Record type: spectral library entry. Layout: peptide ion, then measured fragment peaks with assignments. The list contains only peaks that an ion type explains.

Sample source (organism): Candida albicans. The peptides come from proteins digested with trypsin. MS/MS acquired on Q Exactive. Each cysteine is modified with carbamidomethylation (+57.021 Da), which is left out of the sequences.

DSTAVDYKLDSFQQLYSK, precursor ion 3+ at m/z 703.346
147.113 18 y1
171.113 12 internal AV
173.092 9 internal TA
175.072 17 a2
185.056 8 b2-H2O
203.067 9 b2
234.145 30 y2
286.104 52 b3-H2O
286.141 17 internal AVD
292.165 20 internal YK
357.140 24 b4-H2O
375.151 8 b4
397.209 37 y3
510.295 18 y4
520.278 12 internal DYKL
621.324 11 y5-NH3
638.354 17 y5
749.387 17 y6-NH3
766.409 26 y6
902.952 11 y15^2+
913.484 20 y7
1000.507 50 y8
1097.532 12 y9-H2O
1115.535 96 y9
1178.541 25 b11-NH3
1210.617 9 y10-H2O
1211.609 11 y10-NH3
1228.625 100 y10
1356.715 54 y11
1519.777 41 y12
1634.823 35 y13
1733.887 37 y14
Reliability: 0.99